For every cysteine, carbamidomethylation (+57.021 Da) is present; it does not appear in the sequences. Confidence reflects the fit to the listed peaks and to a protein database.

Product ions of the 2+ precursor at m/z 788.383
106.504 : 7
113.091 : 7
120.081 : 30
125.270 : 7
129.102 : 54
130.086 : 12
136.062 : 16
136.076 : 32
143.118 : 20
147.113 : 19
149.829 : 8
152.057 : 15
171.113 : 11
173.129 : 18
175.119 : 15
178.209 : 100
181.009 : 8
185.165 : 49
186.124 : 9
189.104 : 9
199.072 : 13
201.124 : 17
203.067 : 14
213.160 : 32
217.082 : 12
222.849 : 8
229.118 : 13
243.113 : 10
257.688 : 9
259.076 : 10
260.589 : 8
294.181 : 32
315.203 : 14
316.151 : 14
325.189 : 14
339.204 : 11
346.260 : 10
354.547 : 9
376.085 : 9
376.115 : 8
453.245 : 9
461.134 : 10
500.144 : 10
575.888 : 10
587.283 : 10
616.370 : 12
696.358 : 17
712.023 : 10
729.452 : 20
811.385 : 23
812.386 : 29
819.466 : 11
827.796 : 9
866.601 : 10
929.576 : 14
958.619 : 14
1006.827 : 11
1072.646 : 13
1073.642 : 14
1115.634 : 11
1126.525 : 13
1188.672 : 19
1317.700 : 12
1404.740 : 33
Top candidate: unidentified
Precursor neutral mass: 1574.751 Da

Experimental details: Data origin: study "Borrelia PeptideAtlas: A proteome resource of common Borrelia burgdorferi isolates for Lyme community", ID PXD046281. Sample source (organism): Borreliella burgdorferi. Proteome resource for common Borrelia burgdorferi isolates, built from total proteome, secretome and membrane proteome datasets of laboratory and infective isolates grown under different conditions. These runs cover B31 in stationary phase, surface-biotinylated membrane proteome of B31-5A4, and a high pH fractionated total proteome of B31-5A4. Conditions of this sample: run type: fraction series; strain: B31-5A4; extract: total proteome, high pH reversed-phase fractionation; fraction: fraction 1.